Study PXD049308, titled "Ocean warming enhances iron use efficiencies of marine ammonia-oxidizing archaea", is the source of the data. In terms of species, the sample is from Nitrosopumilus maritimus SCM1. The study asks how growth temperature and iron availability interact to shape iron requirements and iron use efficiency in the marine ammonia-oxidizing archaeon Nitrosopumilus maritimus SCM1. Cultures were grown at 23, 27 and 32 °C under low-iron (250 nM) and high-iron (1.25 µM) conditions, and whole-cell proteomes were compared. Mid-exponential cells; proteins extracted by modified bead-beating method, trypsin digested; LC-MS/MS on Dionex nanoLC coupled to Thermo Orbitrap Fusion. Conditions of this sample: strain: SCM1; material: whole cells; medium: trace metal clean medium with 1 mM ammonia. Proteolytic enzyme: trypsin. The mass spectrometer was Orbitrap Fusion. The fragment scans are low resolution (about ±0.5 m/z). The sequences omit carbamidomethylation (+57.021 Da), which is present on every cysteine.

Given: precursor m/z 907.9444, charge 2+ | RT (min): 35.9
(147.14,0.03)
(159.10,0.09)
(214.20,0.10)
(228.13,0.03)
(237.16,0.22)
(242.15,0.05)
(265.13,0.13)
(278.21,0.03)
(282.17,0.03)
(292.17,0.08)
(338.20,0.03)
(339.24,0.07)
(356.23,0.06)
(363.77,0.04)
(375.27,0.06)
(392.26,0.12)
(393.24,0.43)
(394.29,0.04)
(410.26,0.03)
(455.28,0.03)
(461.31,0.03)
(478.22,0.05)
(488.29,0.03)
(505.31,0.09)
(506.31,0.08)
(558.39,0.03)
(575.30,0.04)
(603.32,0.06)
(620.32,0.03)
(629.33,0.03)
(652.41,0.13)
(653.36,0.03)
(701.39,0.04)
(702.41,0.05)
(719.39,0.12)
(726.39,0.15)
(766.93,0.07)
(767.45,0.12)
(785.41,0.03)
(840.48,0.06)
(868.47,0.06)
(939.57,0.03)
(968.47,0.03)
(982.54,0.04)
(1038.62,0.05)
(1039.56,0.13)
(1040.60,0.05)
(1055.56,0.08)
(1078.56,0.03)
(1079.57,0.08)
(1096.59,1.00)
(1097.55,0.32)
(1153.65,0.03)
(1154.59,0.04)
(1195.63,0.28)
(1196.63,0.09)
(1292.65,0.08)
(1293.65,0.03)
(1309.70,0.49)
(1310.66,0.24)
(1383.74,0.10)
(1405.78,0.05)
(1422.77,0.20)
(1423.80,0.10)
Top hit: TYQINVGGNTDFLNMK (prob. 99%)
Calculated mass: 1813.8669 Da
Share of listed intensity explained: 70%
Backbone bonds with an ion: 14 of 15
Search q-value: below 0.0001
Measured neutral mass: 1813.874 Da
Interpreted peaks: {"y1": 147.14, "y2": 278.21, "y3": 392.26, "y4": 505.31, "y5": 652.41, "y6": 767.45, "y7": 868.47, "y8": 982.54, "y9": 1039.56, "y10": 1096.59, "y11": 1195.63, "y12": 1309.70, "y13": 1422.77, "b2": 265.13, "b3": 393.24, "b4": 506.31, "b5": 620.32, "b6": 719.39, "y10-H2O": 1078.56, "y10-NH3": 1079.57, "b5-NH3": 603.32, "b6-H2O": 701.39, "b6-NH3": 702.41, "a2": 237.16, "b12-H2O or y12-NH3": 1292.65, "b3 iso1": 394.29, "y5 iso1": 653.36, "y9 iso1": 1040.60, "y10 iso1": 1097.55, "y11 iso1": 1196.63}